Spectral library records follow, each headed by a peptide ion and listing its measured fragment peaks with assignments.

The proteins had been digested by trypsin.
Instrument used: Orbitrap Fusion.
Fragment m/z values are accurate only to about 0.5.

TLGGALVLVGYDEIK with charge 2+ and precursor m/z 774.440
* 129.06 -> 0.26 y1-18
* 136.01 -> 0.27 imm Y
* 147.04 -> 0.23 y1
* 185.16 -> 0.31
* 187.16 -> 1.00 a2
* 201.10 -> 0.20
* 215.11 -> 0.37 b2
* 284.09 -> 0.19
* 299.16 -> 0.19
* 382.17 -> 0.29 b5-18
* 400.19 -> 0.19 b5
* 495.27 -> 0.21 b6-18
* 594.36 -> 0.21 b7-18
* 601.28 -> 0.20 y11-18(2+)
* 612.42 -> 0.21 b7
* 691.29 -> 0.20
* 713.22 -> 0.20
* 724.30 -> 0.65 y6
* 725.31 -> 0.24
* 748.19 -> 0.19
* 752.78 -> 0.21
* 753.53 -> 0.27
* 759.35 -> 0.19
* 780.37 -> 0.20
* 823.35 -> 0.46 y7
* 824.35 -> 0.37
* 846.40 -> 0.25
* 888.35 -> 0.18
* 936.45 -> 0.75 y8
* 937.52 -> 0.40 y8 iso1
* 990.53 -> 0.21
* 991.41 -> 0.22
* 1007.33 -> 0.24
* 1035.51 -> 0.60 y9
* 1036.47 -> 0.31 y9 iso1
* 1148.59 -> 0.37 y10
* 1149.65 -> 0.19 y10 iso1
* 1219.64 -> 0.18 y11
* 1333.68 -> 0.75 y13
* 1334.72 -> 0.39 y13 iso1
Estimated confidence: confident, 99%

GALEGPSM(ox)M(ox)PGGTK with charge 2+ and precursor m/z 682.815
* 129.05 -> 0.39 b2
* 147.10 -> 0.23 y1
* 242.11 -> 0.36 b3
* 243.07 -> 0.48
* 315.06 -> 0.20
* 343.16 -> 0.22 a4
* 371.20 -> 0.28 b4
* 459.16 -> 0.64 y5
* 469.11 -> 0.29
* 469.65 -> 0.35 y9(2+)
* 497.70 -> 0.34 y10(2+)
* 498.17 -> 0.32
* 553.19 -> 0.26 y11-18(2+)
* 562.20 -> 0.38 y11(2+)
* 590.18 -> 0.30
* 606.30 -> 0.28 y6
* 610.17 -> 0.23
* 619.30 -> 0.22
* 641.75 -> 0.23
* 642.31 -> 0.23
* 647.18 -> 0.25
* 650.26 -> 0.22
* 650.71 -> 0.31
* 651.23 -> 0.36
* 665.20 -> 0.20
* 673.22 -> 0.19
* 673.75 -> 0.30 prec-18(2+)
* 674.29 -> 0.30
* 674.76 -> 0.38 prec-17(2+)
* 778.22 -> 0.24
* 829.35 -> 0.19
* 873.37 -> 0.29
* 886.34 -> 0.19
* 930.38 -> 0.56
* 931.34 -> 0.26
* 937.32 -> 0.83 y9
* 938.34 -> 0.38 y9 iso1
* 994.32 -> 1.00 y10
* 995.38 -> 0.37 y10 iso1
* 1123.36 -> 0.23 y11
Estimated confidence: confident, 99%

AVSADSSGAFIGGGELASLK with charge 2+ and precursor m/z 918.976
* 143.09 -> 0.10 a2
* 147.06 -> 0.07 y1
* 171.10 -> 0.12 b2
* 240.07 -> 0.07 b3-18
* 258.15 -> 0.13 b3
* 274.07 -> 0.17
* 311.12 -> 0.08 b4-18
* 343.14 -> 0.06
* 347.24 -> 0.20 y3
* 414.14 -> 0.10
* 418.22 -> 0.13 y4
* 444.23 -> 0.10 b5
* 531.28 -> 0.13 y5 or b6
* 558.18 -> 0.09
* 576.21 -> 0.06
* 629.22 -> 0.08
* 717.34 -> 0.05 y7
* 746.29 -> 0.11 b9
* 774.45 -> 0.19 y8
* 775.42 -> 0.07 y8 iso1
* 831.42 -> 1.00 y9
* 832.45 -> 0.33 y9 iso1
* 893.39 -> 0.09 b10
* 909.91 -> 0.05 prec-18(2+)
* 944.50 -> 0.43 y10
* 945.46 -> 0.19 y10 iso1
* 1073.42 -> 0.09
* 1074.44 -> 0.05
* 1091.57 -> 0.50 y11
* 1092.56 -> 0.23 y11 iso1
* 1162.62 -> 0.15 y12
* 1163.65 -> 0.07 y12 iso1
* 1219.62 -> 0.34 y13
* 1220.58 -> 0.15 y13 iso1
* 1306.63 -> 0.18 y14
* 1307.66 -> 0.13 y14 iso1
* 1393.68 -> 0.15 y15
* 1394.69 -> 0.09 y15 iso1
* 1508.75 -> 0.07 y16
* 1509.64 -> 0.10
Estimated confidence: confident, 99%